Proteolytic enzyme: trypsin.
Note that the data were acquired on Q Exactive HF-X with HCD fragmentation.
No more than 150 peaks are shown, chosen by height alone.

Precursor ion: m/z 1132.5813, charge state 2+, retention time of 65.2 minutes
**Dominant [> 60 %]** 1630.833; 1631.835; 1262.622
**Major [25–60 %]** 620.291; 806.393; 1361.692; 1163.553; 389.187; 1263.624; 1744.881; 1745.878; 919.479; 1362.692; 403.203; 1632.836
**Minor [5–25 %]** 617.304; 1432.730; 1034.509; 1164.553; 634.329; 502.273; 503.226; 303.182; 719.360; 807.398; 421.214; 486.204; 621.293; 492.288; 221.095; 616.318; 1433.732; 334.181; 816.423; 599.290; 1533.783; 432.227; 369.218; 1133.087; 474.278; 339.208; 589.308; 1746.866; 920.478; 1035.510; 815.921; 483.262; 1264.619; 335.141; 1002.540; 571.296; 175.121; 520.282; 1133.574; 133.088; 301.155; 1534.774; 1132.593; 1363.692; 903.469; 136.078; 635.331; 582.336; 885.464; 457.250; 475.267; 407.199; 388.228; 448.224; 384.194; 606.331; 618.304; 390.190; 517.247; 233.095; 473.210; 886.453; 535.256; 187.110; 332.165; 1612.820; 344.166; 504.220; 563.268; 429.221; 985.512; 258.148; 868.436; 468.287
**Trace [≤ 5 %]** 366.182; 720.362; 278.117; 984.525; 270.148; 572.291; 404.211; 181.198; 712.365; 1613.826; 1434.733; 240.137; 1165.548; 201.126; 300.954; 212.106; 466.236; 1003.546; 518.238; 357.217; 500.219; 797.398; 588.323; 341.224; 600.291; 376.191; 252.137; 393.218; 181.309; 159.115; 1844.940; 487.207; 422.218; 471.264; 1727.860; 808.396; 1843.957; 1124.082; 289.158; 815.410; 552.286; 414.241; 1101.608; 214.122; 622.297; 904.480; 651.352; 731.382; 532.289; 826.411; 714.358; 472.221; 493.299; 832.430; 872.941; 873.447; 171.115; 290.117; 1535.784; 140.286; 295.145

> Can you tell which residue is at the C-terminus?
Arginine, written R.

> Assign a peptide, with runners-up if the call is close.
YGLSVNPTAVVEDISVGMEQR
P(correct): 99%
Lower-ranked matches: none

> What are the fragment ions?
* 136.08 = imm. Y
* 159.12 = internal SV-CO
* 171.12 = internal GL
* 175.12 = y1
* 187.11 = internal SV
* 201.13 = internal LS
* 212.11 = internal NP
* 214.12 = internal VN
* 221.10 = b2
* 240.14 = internal GLS-H2O
* 252.14 = internal PTA-H2O
* 258.15 = internal GLS
* 270.15 = internal PTA
* 301.16 = internal SVN
* 303.18 = y2
* 334.18 = b3
* 357.22 = internal GLSV
* 369.22 = internal PTAV
* 384.19 = internal NPTA
* 393.22 = a4
* 403.20 = b4-H2O
* 414.24 = internal LSVN
* 421.21 = b4
* 422.22 = b4 iso1
* 432.23 = y3
* 468.29 = internal PTAVV
* 492.29 = a5
* 502.27 = b5-H2O
* 520.28 = b5
* 563.27 = y4
* 606.33 = a6
* 616.32 = b6-H2O
* 617.30 = b6-NH3
* 618.30 = b6-NH3 iso1
* 620.29 = y5
* 621.29 = y5 iso1
* 622.30 = y5 iso2
* 634.33 = b6
* 635.33 = b6 iso1
* 714.36 = b7-NH3
* 719.36 = y6
* 720.36 = y6 iso1
* 731.38 = b7
* 806.39 = y7
* 807.40 = y7 iso1
* 808.40 = y7 iso2
* 815.41 = b8-NH3
* 815.92 = y15²⁺
* 816.42 = y15²⁺ iso1
* 832.43 = b8
* 872.94 = y16²⁺
* 873.45 = y16²⁺ iso1
* 885.46 = b9-H2O
* 903.47 = b9
* 904.48 = b9 iso1
* 919.48 = y8
* 920.48 = y8 iso1
* 984.53 = b10-H2O
* 985.51 = b10-NH3
* 1002.54 = b10
* 1003.55 = b10 iso1
* 1034.51 = y9
* 1035.51 = y9 iso1
* 1101.61 = b11
* 1163.55 = y10
* 1164.55 = y10 iso1
* 1165.55 = y10 iso2
* 1262.62 = y11
* 1263.62 = y11 iso1
* 1264.62 = y11 iso2
* 1361.69 = y12
* 1362.69 = y12 iso1
* 1363.69 = y12 iso2
* 1432.73 = y13
* 1433.73 = y13 iso1
* 1434.73 = y13 iso2
* 1533.78 = y14
* 1534.77 = y14 iso1
* 1535.78 = y14 iso2
* 1612.82 = y15-H2O
* 1613.83 = y15-H2O iso1
* 1630.83 = y15
* 1631.84 = y15 iso1
* 1632.84 = y15 iso2
* 1727.86 = y16-NH3
* 1744.88 = y16
* 1745.88 = y16 iso1
* 1843.96 = y17

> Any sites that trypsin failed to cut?
There are none.

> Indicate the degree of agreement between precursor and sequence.
The error is +14.4 ppm relative to the theoretical m/z of 1132.5650.

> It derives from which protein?
Heme ABC transporter ATP-binding protein (CKN69_12510, A0A2R8A253, Carnobacterium divergens), residues 131 to 151.

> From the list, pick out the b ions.
b2, b3, b4, b5, b6, b7, b8, b9, b10 and b11.